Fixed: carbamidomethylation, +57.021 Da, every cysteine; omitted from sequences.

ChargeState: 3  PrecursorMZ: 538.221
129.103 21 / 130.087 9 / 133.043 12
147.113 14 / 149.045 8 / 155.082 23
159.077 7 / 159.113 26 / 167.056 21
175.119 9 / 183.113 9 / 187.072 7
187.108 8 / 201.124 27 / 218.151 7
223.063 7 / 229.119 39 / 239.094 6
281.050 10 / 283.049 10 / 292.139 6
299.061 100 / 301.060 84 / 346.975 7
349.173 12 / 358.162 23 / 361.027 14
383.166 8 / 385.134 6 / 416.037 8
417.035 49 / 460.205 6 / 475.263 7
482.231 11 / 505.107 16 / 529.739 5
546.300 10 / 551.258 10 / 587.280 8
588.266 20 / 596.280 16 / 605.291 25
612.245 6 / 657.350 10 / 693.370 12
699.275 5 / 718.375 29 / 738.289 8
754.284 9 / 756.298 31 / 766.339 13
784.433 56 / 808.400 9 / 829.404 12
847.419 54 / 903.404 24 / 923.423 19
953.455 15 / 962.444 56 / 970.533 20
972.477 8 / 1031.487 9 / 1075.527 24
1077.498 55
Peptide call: STHGVNCTGSCSW[Dioxidation]K
Confidence: 0.40
Assigned peaks: [(129.10, "y1-H2O"), (130.09, "y1-NH3"), (133.04, "imm. C(cam)"), (147.11, "y1"), (383.17, "b4"), (482.23, "b5"), (596.28, "b6"), (612.25, "y4"), (699.28, "y5"), (738.29, "b7-H2O"), (756.30, "b7")]

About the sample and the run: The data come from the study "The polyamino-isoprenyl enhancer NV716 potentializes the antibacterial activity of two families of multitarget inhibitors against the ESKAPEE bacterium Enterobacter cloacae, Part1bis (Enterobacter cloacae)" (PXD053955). Biological source: Enterobacter cloacae. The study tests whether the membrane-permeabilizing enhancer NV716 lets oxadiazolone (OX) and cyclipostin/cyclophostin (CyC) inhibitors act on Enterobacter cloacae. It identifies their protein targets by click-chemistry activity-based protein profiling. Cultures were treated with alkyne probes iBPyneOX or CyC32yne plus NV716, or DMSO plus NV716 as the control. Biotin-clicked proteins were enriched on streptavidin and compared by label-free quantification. Experimental condition: strain: ATCC 23355; material: cell lysate; extract: streptavidin enrichment of click-labelled proteins. Protease for the digest: trypsin. Acquisition instrument: Q Exactive Plus. The peak lists were processed by MaxQuant, which moves fragments of known charge to their 1+ m/z.